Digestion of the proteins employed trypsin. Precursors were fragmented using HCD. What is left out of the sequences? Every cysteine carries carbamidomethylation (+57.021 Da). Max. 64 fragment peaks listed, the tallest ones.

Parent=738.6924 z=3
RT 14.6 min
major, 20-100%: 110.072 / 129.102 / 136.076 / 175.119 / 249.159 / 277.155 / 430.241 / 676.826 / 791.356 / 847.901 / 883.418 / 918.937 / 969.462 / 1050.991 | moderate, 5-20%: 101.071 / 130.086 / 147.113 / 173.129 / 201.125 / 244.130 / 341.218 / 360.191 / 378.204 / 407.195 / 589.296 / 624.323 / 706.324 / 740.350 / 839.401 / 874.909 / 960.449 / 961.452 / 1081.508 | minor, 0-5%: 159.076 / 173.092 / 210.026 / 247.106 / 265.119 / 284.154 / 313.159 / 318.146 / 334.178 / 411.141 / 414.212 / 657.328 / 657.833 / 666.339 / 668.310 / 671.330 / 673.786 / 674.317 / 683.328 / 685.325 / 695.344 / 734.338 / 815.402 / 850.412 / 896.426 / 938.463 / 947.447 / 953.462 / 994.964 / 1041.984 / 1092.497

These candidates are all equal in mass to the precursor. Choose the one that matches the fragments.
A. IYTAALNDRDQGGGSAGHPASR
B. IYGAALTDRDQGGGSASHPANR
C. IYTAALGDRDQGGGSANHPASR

A

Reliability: 99%
Fragment annotation:
  175.12 y1 +R
  430.24 y4 +PAS
  284.15 y5^2+ +H
  624.32 y6 +G
  839.40 y9 +GSA
  896.43 y10 +G
  953.46 y11 +G
  1081.51 y12 +Q
  676.83 y14^2+ +RD
  734.34 y15^2+ +D
  791.36 y16^2+ +N
  847.90 y17^2+ +L
  883.42 y18^2+ +A
  918.94 y19^2+ +A
  969.46 y20^2+ +T
  1050.99 y21^2+ +Y
  277.16 b2 +IY
  378.20 b3 +T
  668.31 y14-NH3^2+
  874.91 y18-NH3^2+
  960.45 y20-H2O^2+
  1041.98 y21-H2O^2+
  360.19 b3-H2O
  249.16 a2
  159.08 internal SA
  173.09 internal TA
  244.13 internal TAA
  247.11 internal YT-H2O
  265.12 internal YT
  407.20 internal YTAA
  101.07 immonium Q
  110.07 immonium H
  136.08 immonium Y